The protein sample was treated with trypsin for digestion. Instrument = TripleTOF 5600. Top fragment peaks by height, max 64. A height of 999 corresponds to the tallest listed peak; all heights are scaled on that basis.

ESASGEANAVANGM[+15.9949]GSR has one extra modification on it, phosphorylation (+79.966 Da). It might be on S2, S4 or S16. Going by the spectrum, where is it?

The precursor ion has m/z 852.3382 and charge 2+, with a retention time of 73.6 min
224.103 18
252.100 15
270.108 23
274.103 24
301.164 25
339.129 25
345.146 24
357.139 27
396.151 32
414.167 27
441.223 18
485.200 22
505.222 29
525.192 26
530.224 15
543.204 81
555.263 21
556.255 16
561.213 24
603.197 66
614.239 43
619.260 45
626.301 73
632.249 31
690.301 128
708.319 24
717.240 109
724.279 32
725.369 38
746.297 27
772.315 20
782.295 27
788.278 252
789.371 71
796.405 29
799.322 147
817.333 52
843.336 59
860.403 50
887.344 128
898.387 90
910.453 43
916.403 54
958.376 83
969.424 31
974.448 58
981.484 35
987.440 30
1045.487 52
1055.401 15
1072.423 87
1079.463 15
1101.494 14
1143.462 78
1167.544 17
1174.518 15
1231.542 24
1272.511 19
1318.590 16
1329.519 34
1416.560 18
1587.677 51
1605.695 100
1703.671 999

Localization to S16 is in line with y(6) at 717.240, y(7) at 788.278 and y(8) at 887.344; localization to S4 is not. y(6) at 717.240, y(7) at 788.278 and y(8) at 887.344 will fit S16 but will not fit S2. It sits on S16: ESASGEANAVANGM[+15.9949]GS[+79.9663]R.

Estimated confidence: confident
Ions assigned:
270.108,b(3)-H2O
274.103,int SGE
301.164,y(3)-H3PO4
357.139,b(4)-H2O
414.167,b(5)-H2O
505.222,y(5)-H3PO4
543.204,b(6)-H2O
561.213,b(6)
603.197,y(5)
614.239,b(7)-H2O
619.260,y(6)-H3PO4
632.249,b(7)
690.301,y(7)-H3PO4
717.240,y(6)
724.279,y(7)-CH4SO
746.297,b(8)
788.278,y(7)
789.371,y(8)-H3PO4
799.322,b(9)-H2O
817.333,b(9)
843.336,precursor-H2O²⁺
860.403,y(9)-H3PO4
887.344,y(8)
898.387,b(10)-H2O
916.403,b(10)
958.376,y(9)
969.424,b(11)-H2O
974.448,y(10)-H3PO4
987.440,b(11)
1045.487,y(11)-H3PO4
1055.401,y(10)-NH3
1072.423,y(10)
1079.463,y(11)-CH4SO
1143.462,y(11)
1174.518,y(12)-H3PO4
1231.542,y(13)-H3PO4
1272.511,y(12)
1318.590,y(14)-H3PO4
1329.519,y(13)
1416.560,y(14)
1703.671,precursor